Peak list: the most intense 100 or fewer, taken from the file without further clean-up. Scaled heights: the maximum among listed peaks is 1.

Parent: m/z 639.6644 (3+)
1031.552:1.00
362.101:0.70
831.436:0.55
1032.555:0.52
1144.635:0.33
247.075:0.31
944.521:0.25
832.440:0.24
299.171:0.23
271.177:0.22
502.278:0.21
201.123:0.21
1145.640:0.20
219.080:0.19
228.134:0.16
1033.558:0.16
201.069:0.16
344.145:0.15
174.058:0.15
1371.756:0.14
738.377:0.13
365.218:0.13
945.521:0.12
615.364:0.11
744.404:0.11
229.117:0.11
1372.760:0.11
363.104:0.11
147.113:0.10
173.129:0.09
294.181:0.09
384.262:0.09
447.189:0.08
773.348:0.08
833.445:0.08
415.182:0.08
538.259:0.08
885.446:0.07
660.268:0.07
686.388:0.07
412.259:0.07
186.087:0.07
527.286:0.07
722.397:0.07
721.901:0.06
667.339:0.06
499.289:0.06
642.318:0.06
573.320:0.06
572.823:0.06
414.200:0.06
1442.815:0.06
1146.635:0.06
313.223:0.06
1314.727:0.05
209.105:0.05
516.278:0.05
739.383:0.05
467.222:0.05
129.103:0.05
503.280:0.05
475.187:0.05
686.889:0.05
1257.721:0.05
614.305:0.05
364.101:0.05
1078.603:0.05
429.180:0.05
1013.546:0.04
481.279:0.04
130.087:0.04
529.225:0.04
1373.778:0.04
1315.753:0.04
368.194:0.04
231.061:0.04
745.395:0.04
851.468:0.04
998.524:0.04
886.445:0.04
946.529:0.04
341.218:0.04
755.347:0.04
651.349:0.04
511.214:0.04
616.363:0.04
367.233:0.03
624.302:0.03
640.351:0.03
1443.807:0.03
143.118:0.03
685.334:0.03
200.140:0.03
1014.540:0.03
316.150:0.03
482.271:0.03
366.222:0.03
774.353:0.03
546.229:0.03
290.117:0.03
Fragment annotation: 147.11: y(1); 294.18: y(2); 365.22: y(3); 502.28: y(4); 615.36: y(5); 744.40: y(6); 831.44: y(7); 944.52: y(8); 1031.55: y(9); 516.28: y(9)(2+); 1144.64: y(10); 572.82: y(10)(2+); 1257.72: y(11); 1314.73: y(12); 1371.76: y(13); 686.39: y(13)(2+); 1442.82: y(14); 721.90: y(14)(2+); 247.08: b(2); 362.10: b(3); 475.19: b(4); 546.23: b(5); 660.27: b(7); 773.35: b(8); 129.10: y(1)-H2O; 130.09: y(1)-NH3; 1013.55: y(9)-H2O; 755.35: b(8)-H2O; 219.08: a(2); 447.19: a(4); 173.13: IS-CO internal; 186.09: AGG internal; 201.12: IS internal; 209.11: HA internal; 228.13: GGL internal; 229.12: DL internal; 231.06: DD internal; 299.17: LAGG internal; 341.22: GGLI internal; 344.15: DDL internal; 415.18: DDLA internal; 467.22: SELH internal; 363.10: b(3)+i; 366.22: y(3)+i; 503.28: y(4)+i; 573.32: y(10)(2+)+i; 616.36: y(5)+i; 686.89: y(13)(2+)+i; 722.40: y(14)(2+)+i; 774.35: b(8)+i; 832.44: y(7)+i; 833.45: y(7)+2i; 945.52: y(8)+i; 946.53: y(8)+2i; 1032.56: y(9)+i; 1033.56: y(9)+2i; 1145.64: y(10)+i; 1146.64: y(10)+2i; 1372.76: y(13)+i; 1443.81: y(14)+i
ID: MDDLAGGLISLSELHAFK
Chance of being right: 0.99
Modifications: none | Chemical formula: C85H137N21O27S | Matched intensity: 78% | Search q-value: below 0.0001 | Protein match: Globin domain-containing protein (LOC127357144, A0A8P4KR17) | Position in protein: 89-106 | Organism: Dicentrarchus labrax | Order taken from the database: M1-D2

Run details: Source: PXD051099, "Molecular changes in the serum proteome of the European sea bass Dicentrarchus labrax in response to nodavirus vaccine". Species sampled: Dicentrarchus labrax. Experimental condition: material: blood serum. Proteins were cut into peptides with trypsin. The spectra were recorded on Orbitrap Exploris 480.